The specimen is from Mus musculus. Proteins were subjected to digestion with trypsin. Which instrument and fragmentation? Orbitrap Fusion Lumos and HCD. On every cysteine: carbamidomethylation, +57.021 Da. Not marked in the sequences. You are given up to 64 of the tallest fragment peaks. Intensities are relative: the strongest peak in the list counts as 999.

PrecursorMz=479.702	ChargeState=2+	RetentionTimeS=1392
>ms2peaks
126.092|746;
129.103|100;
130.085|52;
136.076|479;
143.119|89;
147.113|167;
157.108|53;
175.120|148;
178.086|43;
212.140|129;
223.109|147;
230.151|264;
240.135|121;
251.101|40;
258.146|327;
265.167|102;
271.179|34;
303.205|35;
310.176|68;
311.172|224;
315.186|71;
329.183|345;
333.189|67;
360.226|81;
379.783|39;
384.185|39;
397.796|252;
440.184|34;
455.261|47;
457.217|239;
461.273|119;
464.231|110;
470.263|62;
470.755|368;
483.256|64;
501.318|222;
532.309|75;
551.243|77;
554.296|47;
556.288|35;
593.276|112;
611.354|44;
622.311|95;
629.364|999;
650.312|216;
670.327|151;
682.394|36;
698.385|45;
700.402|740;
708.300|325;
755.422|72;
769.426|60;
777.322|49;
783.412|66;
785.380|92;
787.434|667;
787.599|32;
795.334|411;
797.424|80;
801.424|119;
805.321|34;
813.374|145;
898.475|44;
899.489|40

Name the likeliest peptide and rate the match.
* YSDEMGTR 99%

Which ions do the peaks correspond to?
imm. Y (136.076), y7 (795.334), y6 (708.300), y1 (175.120), a2 (223.109), y5 (593.276), y4 (464.231), y3 (333.189), y1-H2O (157.108), y7-H2O (777.322), b2 (251.101)

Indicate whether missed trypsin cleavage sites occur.
Zero missed sites.

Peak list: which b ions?
b2.

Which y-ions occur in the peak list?
y1, y3, y4, y5, y6 and y7.

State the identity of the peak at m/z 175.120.
The peak at m/z 175.120 is y1: the last residue (R), charge 1+.